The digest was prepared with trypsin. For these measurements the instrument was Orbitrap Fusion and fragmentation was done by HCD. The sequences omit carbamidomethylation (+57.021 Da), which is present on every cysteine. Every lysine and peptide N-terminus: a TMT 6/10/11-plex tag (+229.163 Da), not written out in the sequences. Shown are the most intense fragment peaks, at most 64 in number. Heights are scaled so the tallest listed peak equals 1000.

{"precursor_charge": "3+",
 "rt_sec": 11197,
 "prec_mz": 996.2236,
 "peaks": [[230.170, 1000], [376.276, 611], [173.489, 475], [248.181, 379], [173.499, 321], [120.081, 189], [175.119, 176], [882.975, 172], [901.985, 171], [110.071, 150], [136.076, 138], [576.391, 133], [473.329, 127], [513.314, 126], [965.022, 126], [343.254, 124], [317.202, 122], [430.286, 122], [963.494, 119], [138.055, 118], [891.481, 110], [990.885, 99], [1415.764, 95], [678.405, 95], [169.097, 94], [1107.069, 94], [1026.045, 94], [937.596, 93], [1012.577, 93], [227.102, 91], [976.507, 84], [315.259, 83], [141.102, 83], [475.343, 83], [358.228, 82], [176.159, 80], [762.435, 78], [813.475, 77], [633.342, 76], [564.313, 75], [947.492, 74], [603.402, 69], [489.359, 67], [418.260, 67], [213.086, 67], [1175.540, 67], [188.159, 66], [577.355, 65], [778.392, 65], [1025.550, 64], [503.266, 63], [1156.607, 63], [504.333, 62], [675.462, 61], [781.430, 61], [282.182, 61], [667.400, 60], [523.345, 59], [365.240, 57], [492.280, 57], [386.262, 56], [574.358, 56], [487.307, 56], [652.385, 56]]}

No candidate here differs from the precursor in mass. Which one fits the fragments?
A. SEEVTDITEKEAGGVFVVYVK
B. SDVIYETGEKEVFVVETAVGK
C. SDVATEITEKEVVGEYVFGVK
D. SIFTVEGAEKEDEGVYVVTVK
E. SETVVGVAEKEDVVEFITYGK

SIFTVEGAEKEDEGVYVVTVK, choice D.

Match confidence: secure, 99%
Ion assignments:
376.276: y1+ +K
475.343: y2+ +V
576.391: y3+ +T
675.462: y4+ +V
937.596: y6+ +YV
1012.577: y14++
317.202: b1+ +S
430.286: b2+ +I
577.355: b3+ +F
678.405: b4+ +T
882.975: b12++
947.492: b13++ +E
1025.550: b15++ +GV
1107.069: b16++ +Y
1156.607: b17++ +V
120.081: immonium F
136.076: immonium Y
230.170: whole tag
1026.045: b15++ iso1